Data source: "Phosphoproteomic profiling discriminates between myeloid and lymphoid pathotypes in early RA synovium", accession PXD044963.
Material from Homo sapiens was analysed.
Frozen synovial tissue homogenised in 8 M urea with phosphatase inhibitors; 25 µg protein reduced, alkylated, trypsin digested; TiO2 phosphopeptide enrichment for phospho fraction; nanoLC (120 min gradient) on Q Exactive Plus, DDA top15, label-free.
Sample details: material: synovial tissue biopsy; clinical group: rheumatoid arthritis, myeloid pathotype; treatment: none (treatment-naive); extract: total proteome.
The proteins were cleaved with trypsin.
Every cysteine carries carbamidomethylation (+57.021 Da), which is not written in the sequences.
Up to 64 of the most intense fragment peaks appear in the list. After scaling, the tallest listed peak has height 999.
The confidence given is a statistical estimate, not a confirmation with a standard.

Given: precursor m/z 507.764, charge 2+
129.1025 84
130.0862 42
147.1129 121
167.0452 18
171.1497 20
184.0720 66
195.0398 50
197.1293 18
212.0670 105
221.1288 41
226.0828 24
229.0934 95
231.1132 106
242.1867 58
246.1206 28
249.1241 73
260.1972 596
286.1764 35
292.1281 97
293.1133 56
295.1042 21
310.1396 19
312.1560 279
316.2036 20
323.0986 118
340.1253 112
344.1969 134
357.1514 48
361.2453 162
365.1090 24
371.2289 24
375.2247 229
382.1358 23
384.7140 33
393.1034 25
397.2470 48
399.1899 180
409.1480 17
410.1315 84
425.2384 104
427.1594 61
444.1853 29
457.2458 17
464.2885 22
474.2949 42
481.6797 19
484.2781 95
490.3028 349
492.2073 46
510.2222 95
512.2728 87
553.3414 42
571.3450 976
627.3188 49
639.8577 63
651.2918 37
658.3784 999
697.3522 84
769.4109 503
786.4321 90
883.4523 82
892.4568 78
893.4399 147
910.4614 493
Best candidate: NNQSPVDIK (prob. 0.99)
PTMs: none
Molecular formula: C42H71N13O16
Calculated mass: 1013.5142 Da
Explained intensity: 62%
Species: Homo sapiens
Neutral mass: 1013.513 Da
Stretches of unproven order: none
Fragment ions:
m/z 147.1129: y1
m/z 260.1972: y2
m/z 375.2247: y3
m/z 474.2949: y4
m/z 571.3450: y5
m/z 286.1764: y5 2+
m/z 658.3784: y6
m/z 786.4321: y7
m/z 229.0934: b2
m/z 357.1514: b3
m/z 444.1853: b4
m/z 129.1025: y1-H2O
m/z 130.0862: y1-NH3
m/z 242.1867: y2-H2O
m/z 769.4109: y7-NH3
m/z 384.7140: y7-H2O 2+
m/z 883.4523: y8-NH3
m/z 212.0670: b2-NH3
m/z 340.1253: b3-NH3
m/z 427.1594: b4-NH3
m/z 197.1293: int(PV)
m/z 312.1560: int(PVD)
m/z 399.1899: int(SPVD)
m/z 425.2384: int(PVDI)